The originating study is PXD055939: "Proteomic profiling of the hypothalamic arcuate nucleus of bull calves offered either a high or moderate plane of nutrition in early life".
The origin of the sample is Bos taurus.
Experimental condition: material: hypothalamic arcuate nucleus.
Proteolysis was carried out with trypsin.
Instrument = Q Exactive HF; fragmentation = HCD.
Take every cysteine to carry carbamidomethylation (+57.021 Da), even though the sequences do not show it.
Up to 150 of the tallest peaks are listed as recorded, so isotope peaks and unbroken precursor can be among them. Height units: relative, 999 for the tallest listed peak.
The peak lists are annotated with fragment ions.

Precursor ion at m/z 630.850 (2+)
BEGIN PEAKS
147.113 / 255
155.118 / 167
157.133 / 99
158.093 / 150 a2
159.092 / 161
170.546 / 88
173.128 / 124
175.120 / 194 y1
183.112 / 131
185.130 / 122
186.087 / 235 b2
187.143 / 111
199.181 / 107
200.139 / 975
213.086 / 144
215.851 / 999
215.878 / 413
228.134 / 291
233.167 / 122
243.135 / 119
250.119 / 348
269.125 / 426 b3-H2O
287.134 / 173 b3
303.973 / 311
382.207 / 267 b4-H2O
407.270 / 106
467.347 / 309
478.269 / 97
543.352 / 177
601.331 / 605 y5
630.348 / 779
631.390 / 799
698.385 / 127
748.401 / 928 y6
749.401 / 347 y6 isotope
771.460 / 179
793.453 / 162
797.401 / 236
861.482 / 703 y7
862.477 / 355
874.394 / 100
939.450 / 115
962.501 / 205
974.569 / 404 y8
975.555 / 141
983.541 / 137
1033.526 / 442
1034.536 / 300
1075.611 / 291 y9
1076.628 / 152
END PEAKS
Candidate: NATLLFPESIR
Probability: 0.99
Modifications: none
Monoisotopic mass: 1259.6874 Da
Cleavages seen: 6 of 10
Protein match: TBC1 domain family member 9B (TBC1D9B, A7MBG5)
Protein positions: 208-218
Taxon: Bos taurus
Observed mass: 1259.685 Da